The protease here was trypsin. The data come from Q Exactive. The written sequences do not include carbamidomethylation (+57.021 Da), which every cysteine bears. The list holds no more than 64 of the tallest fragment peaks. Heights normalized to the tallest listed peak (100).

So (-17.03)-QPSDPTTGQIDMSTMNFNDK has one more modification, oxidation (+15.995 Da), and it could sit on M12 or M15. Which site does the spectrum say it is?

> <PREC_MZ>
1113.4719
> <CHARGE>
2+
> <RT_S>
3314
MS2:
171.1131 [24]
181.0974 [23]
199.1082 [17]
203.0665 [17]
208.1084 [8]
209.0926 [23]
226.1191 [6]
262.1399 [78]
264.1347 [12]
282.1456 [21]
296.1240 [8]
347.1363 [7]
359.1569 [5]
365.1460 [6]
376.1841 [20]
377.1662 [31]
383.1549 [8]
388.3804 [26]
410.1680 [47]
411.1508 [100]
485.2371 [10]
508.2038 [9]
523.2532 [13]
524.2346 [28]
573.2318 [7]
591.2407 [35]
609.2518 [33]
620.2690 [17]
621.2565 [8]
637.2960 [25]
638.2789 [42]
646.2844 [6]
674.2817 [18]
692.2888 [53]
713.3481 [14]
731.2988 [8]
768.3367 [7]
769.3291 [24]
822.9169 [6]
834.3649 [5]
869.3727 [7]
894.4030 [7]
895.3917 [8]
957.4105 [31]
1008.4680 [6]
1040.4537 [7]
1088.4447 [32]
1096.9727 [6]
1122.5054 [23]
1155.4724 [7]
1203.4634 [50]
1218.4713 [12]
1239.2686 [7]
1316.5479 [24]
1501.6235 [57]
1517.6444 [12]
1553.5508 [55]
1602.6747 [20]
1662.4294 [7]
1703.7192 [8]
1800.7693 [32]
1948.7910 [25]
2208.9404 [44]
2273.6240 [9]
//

(-17.03)-QPSDPTTGQIDM(+15.99)STMNFNDK, modified at M12. It is M12, and not M15, that fits y6 at 768.3367 and y7 at 869.3727.

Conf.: 0.99
Identified fragments:
y2	262.14
y3	376.18
y4	523.25
y5	637.30
y6	768.34
y7	869.37
y10	1218.47
b2	209.09
b3	296.12
b4	411.15
b5	508.20
b6	609.25
b9	895.39
b10	1008.47
y3-NH3	359.16
y5-NH3	620.27
y17-NH3(2+)	957.41
b6-H2O	591.24
b7-H2O	692.29
a2	181.10
a4	383.15
int. TMN	347.14
int. PTTGQ	485.24